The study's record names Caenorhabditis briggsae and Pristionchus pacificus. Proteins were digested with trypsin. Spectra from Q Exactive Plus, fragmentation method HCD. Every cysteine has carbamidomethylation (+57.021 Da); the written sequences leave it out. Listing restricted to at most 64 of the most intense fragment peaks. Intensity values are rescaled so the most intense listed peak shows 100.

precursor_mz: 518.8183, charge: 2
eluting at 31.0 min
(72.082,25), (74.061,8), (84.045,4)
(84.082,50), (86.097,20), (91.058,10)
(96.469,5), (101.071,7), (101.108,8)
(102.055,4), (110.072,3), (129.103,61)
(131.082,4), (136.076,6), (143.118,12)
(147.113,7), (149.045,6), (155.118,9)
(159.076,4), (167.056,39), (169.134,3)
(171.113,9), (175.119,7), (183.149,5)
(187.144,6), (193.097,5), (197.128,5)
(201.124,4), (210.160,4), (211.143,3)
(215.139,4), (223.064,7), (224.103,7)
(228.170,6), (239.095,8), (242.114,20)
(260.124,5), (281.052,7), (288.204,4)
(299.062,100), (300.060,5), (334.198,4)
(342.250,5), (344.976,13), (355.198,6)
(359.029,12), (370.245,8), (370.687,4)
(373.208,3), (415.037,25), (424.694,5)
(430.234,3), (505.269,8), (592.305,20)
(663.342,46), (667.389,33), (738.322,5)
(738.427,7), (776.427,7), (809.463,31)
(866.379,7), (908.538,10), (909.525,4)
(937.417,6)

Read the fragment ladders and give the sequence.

Precursor m/z 518.8183, charge 2+, neutral mass 1035.622 Da.

The y series goes from the C-terminus, and its starting value is water plus a proton (19.018):
y1 175.119: +156.101 = R
y2 288.204: +113.085 = L/I
y? 667.389: +379.185 = unidentified residues
y? 738.427: +71.038 = A
y? 809.463: +71.036 = A
y? 908.538: +99.075 = V
MH+ - last y ion: 128.09 = K

Start at 1.007 (a proton) and follow the b series from the N-terminus:
b2 228.170: +227.163 = possibly K + V (order not shown)
b4 370.245: +142.075 = tentatively A + A

Reading, N- to C-terminus: KVAA[379.185]LR (unresolved stretches are given as masses). Each L may be isoleucine.

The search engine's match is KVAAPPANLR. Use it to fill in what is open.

PPAN weighs 379.186, for the gap of 379.185.
The whole peptide comes to 1035.619 Da, against 1035.622 measured.

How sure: secure, 99%
Assigned peaks: 72.082: immonium V, 84.082: immonium K-NH3, 86.097: immonium L/I, 101.108: a1, 175.119: y1, 210.160: b2-H2O, 211.143: b2-NH3, 228.170: b2, 288.204: y2, 334.198: y6 2+, 342.250: a4, 370.245: b4, 667.389: y6, 738.427: y7, 809.463: y8, 908.538: y9